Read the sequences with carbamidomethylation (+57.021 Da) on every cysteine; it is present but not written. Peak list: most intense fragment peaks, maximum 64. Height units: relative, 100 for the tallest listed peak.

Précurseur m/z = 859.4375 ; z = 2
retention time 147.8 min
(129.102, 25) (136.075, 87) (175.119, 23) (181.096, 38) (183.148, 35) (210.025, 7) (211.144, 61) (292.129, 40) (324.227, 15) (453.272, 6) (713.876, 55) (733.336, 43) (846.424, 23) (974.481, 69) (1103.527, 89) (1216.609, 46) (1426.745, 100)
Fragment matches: 175.119 is y1 +R; 733.336 is y6; 846.424 is y7 +L; 974.481 is y9 +GA; 1103.527 is y10 +E; 1216.609 is y11 +I; 1426.745 is y13 +PL; 713.876 is y13^2; 292.129 is b2 +YQ; 183.148 is int. PL-CO; 211.144 is int. PL; 324.227 is int. PLI; 453.272 is int. PLIE; 136.075 is Imm-Y
Match: YQPLIEGALGNCQVR
Confidence: 99%
Formula: C74H120N22O23S
Monoisotopic mass: 1716.8617 Da
Cleavages seen: 7 of 14
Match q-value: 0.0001
Protein match: Ribosomal RNA small subunit methyltransferase C (rsmC, Q88PT7)
Observed mass: 1716.860 Da

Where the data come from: The sample was taken from Pseudomonas putida KT2440. Sample conditions: strain: PaW85 (KT2440 isogenic); material: whole cells; genotype: rluA deletion; medium: M9 glucose + casamino acids; time: mid-log phase. The digesting enzyme was trypsin. Which instrument? LTQ Orbitrap XL.